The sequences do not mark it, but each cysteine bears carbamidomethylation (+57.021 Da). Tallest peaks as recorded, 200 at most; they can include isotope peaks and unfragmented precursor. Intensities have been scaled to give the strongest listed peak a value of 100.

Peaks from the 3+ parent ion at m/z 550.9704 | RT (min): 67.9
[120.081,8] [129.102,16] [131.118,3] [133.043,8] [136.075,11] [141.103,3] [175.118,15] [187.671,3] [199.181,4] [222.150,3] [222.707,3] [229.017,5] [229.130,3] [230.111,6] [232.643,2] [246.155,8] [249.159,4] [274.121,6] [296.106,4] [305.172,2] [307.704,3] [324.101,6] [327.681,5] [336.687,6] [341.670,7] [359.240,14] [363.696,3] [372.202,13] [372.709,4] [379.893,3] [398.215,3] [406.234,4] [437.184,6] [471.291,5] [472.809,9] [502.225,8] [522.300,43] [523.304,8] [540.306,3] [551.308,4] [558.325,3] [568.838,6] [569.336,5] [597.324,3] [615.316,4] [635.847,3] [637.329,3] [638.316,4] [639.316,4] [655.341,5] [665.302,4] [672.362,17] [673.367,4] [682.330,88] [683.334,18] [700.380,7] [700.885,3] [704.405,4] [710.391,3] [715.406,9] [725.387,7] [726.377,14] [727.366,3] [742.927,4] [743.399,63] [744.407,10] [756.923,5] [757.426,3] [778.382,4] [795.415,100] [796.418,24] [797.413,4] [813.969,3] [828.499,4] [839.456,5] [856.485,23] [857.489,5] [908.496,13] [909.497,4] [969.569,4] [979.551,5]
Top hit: KITQSNAILCYIAR
ID confidence: 99%
Chemical formula: C72H123N21O21S; Calculated mass: 1649.8923 Da; Share of listed intensity explained: 79%; Cleavages seen: 10 of 13; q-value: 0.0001; Measured neutral mass: 1649.889 Da
Assigned peaks: 133.043 [imm. C(cam)] | 136.075 [imm. Y] | 175.118 [y1] | 229.130 [y2-NH3] | 230.111 [internal TQ] | 246.155 [y2] | 274.121 [internal LC] | 296.106 [internal CY-CO] | 324.101 [internal CY] | 327.681 [b6-H2O 2+] | 336.687 [b6 2+] | 341.670 [y5 2+] | 359.240 [y3] | 363.696 [b7-NH3 2+] | 372.202 [b7 2+] | 398.215 [y6 2+] | 437.184 [internal LCY] | 471.291 [b4] | 522.300 [y4] | 523.304 [y4 isotope] | 540.306 [b5-H2O] | 558.325 [b5] | 638.316 [b11-NH3 2+] | 655.341 [b6-NH3] | 665.302 [y5-NH3] | 672.362 [b6] | 673.367 [b6 isotope] | 682.330 [y5] | 683.334 [y5 isotope] | 715.406 [a7] | 725.387 [b7-H2O] | 726.377 [b7-NH3] | 743.399 [b7] | 744.407 [b7 isotope] | 778.382 [y6-NH3] | 795.415 [y6] | 796.418 [y6 isotope] | 839.456 [b8-NH3] | 856.485 [b8] | 857.489 [b8 isotope] | 908.496 [y7] | 909.497 [y7 isotope] | 969.569 [b9]

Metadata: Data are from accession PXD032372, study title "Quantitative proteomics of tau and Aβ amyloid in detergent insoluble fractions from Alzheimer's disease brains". Species sampled: Homo sapiens. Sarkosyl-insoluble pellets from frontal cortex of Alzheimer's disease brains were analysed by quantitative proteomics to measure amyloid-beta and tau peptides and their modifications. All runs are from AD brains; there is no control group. Conditions of this sample: material: frontal cortex; clinical group: Alzheimer's disease. Enzyme used for proteolysis: Lys-N. Mass spectrometer: Orbitrap Eclipse. Fragmentation method: HCD.